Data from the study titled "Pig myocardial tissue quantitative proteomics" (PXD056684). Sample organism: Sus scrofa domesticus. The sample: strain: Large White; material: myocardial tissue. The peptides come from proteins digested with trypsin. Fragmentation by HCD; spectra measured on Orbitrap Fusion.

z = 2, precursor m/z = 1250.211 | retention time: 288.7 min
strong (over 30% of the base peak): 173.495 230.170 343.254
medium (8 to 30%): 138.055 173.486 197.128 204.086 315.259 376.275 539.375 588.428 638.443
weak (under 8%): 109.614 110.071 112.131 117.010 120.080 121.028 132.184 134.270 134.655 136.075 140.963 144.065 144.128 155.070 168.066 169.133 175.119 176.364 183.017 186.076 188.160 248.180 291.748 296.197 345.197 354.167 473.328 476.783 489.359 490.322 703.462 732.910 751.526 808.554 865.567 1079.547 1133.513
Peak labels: {"376.275": "y1 +K[TMT6plex]", "489.359": "y2 +I", "588.428": "y3 +V", "343.254": "b1 +[TMT6plex]-L", "539.375": "b3 +PV", "638.443": "b4 +V", "751.526": "b5 +I", "808.554": "b6 +G", "865.567": "b7 +G", "315.259": "a1", "296.197": "internal PVV", "230.170": "tag ion"}
Top hit: [TMT6plex]-LPVVIGGLLDVDC[Carbamidomethyl]SEDVIK[TMT6plex]
Posterior probability: 99%
PTMs: a TMT 6/10/11-plex tag on the N-terminus, carbamidomethylation on C13 and a TMT 6/10/11-plex tag on K19
Elemental formula: C106[13C]8H193N23[15N]2O34S
Share of listed intensity explained: 43%
Cleavages seen: 9 of 18
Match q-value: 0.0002
Order not fixed by the main ion series: P2-V3, L8-D16